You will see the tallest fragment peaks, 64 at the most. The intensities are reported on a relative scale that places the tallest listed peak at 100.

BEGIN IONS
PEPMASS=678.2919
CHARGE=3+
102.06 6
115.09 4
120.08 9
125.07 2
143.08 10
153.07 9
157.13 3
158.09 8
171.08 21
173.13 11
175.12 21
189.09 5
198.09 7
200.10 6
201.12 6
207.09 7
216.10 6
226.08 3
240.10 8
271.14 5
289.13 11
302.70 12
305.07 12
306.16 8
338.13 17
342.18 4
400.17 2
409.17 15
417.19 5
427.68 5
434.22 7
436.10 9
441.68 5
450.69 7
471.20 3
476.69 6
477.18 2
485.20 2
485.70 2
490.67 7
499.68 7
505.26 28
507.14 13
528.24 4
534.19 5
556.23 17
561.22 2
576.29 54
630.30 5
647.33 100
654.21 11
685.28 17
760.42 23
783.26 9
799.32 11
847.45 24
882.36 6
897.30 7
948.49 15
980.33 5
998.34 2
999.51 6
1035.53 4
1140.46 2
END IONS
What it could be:
- S(ph)HMAFENTSTSIAAAQMR - confident
Mods: phosphorylation on S1
Calculated mass: 2031.8544 Da
Error: -0.2 ppm
Explained intensity: 88%
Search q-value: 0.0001
Protein match: UTP--glucose-1-phosphate uridylyltransferase (NCU02797, Q7SEL5)
Location: 32-49
Species: Neurospora crassa
Precursor neutral mass: 2031.854 Da
Peak annotations:
y6	647.33
y5	576.29
y4	505.26
y8	847.45
y7	760.42
internal TS-H2O	171.08
y1	175.12
b5-H3PO4	556.23
b6-H3PO4	685.28
b3-H3PO4	338.13
b4-H3PO4	409.17
y9	948.49
b4	507.14
b2	305.07
b5	654.21
internal SI-CO	173.13
b7-H3PO4	799.32
y2-NH3	289.13
internal AA	143.08
immonium F	120.08
b6	783.26
b3	436.10
y2	306.16
y1-NH3	158.09
b8-H2O++	490.67
b7	897.30
b8++	499.68
b2-H3PO4	207.09
y3	434.22
b8-H3PO4++	450.69
internal NT-H2O	198.09
immonium E	102.06
internal SI	201.12
internal AQ	200.10
internal NT	216.10
b8-H2O	980.33
y3-NH3	417.19
internal AAQ	271.14
y6-NH3	630.30
internal TS	189.09
b9-H2O++	534.19
internal AAAQ	342.18
y10	1035.53
internal AA-CO	115.09
b8	998.34

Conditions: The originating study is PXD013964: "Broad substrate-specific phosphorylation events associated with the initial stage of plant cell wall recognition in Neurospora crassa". Material from Neurospora crassa was analysed. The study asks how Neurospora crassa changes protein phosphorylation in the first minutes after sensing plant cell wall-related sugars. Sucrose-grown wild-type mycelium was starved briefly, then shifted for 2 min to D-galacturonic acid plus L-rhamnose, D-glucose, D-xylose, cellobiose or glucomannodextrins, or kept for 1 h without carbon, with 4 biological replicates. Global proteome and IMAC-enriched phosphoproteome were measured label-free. Sample conditions: strain: FGSC 2489; genotype: wild type; medium: Vogel's salts, pre-grown on 2% sucrose; treatment: D-glucose; dose: 2 mM; time: 2 minute; extract: IMAC phosphopeptide enrichment. The digestion used trypsin. Recorded on Q Exactive.